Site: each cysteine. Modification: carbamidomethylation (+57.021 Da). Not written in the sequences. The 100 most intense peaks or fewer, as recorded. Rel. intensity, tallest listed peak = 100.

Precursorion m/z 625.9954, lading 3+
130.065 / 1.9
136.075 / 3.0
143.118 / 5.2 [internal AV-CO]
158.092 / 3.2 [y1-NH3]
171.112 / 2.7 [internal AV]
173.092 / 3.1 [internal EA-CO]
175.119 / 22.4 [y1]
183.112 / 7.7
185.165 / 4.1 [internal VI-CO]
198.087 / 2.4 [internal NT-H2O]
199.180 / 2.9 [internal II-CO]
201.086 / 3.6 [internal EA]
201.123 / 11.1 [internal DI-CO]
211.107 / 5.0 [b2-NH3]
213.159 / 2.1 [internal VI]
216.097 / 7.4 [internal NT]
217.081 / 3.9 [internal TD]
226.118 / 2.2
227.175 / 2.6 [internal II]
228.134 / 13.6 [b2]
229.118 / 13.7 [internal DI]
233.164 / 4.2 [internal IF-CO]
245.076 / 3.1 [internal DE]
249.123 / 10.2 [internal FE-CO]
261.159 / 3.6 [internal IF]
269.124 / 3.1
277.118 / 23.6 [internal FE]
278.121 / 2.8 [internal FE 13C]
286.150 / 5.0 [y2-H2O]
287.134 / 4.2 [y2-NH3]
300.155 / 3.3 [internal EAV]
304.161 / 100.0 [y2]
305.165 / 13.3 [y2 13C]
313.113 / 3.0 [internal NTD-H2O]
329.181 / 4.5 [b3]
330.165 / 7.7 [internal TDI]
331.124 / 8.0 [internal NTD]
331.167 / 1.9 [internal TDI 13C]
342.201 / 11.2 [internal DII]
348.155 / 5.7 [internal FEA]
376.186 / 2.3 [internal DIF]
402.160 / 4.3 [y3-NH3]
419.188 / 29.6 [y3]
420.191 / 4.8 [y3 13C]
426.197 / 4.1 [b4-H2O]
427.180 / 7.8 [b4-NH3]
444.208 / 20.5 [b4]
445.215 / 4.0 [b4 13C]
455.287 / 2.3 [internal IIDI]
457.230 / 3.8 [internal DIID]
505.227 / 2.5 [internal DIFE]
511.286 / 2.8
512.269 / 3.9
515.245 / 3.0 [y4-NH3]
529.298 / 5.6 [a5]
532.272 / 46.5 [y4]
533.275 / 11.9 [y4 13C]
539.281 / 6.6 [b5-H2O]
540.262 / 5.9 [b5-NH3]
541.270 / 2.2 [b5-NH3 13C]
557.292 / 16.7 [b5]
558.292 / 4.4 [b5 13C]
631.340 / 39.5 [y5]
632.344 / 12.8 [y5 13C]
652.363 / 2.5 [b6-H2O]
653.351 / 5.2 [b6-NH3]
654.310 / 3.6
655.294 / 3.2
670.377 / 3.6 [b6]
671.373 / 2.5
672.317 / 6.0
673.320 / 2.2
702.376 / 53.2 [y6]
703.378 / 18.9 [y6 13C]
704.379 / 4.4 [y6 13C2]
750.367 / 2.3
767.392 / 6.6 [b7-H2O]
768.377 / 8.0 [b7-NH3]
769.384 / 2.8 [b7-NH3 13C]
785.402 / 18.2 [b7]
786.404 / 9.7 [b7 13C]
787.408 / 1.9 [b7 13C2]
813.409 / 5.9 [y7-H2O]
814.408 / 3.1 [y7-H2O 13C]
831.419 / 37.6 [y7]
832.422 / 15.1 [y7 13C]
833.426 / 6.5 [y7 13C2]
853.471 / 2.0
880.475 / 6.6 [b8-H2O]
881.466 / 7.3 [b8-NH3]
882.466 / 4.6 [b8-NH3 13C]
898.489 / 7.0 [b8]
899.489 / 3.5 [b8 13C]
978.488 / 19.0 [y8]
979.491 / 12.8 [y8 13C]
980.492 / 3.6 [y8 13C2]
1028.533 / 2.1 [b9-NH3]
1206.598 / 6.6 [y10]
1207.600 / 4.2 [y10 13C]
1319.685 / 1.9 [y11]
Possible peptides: {"LNTDIIDIFEAVIDER": "99%"}
PTMs: none | Elemental formula: C83H134N20O29 | Calculated mass: 1874.9626 Da | Explained intensity: 95% | Backbone bonds with an ion: 14 of 15 | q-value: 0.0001 | Protein match: Phosphoribosylamine--glycine ligase (purD, A3DEU8) | Protein positions: 300-315 | Measured neutral mass: 1874.964 Da | Stretches of unproven order: L1-N2

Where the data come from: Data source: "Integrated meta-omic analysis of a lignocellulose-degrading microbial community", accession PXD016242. Sample details: organism: SEM1b microbial consortium (Ruminiclostridium thermocellum, Coprothermobacter proteolyticus, Methanothermobacter thermautotrophicus and others); material: cells from culture; medium: spruce cellulose medium; time: 18 h. The proteins were cleaved with trypsin. Acquired on Q Exactive with HCD.